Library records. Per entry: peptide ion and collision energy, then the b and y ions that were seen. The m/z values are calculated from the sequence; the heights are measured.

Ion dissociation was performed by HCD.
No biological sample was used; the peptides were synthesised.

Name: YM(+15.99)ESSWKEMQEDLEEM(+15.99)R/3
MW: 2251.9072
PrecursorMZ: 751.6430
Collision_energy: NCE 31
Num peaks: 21
175.119 30 y1
311.106 81 b2
322.154 32 y2
440.149 35 b3
451.197 39 y3
527.181 7 b4
529.218 18 b8²⁺
580.240 62 y4
693.324 54 y5
727.319 31 y11²⁺
780.803 8 b12²⁺
808.351 62 y6
820.358 21 y12²⁺
863.874 24 y13²⁺
907.390 54 y14²⁺
937.393 55 y7
971.911 100 y15²⁺
1057.430 7 b8
1065.452 38 y8
1196.492 42 y9
1325.535 31 y10

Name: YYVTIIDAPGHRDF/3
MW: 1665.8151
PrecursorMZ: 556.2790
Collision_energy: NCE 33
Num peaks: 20
166.086 22 y1
287.640 5 y4²⁺
327.134 100 b2
364.677 43 y6²⁺
400.196 24 y7²⁺
426.202 5 b3
437.214 8 y3
457.709 8 y8²⁺
514.251 27 y9²⁺
527.250 5 b4
570.793 14 y10²⁺
574.273 8 y4
621.317 14 y11²⁺
631.295 19 y5
670.852 11 y12²⁺
728.347 97 y6
799.385 49 y7
914.411 49 y8
1027.496 30 y9
1140.580 5 y10

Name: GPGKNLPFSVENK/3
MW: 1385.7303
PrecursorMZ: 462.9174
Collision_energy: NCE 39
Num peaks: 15
147.113 32 y1
155.081 27 b2
212.103 7 b3
261.156 100 y2
284.166 5 b6²⁺
332.692 11 b7²⁺
340.198 22 b4
390.198 35 y3
410.714 6 y7²⁺
454.241 17 b5
489.267 17 y4
567.325 35 b6
576.299 42 y5
723.367 19 y6
820.420 12 y7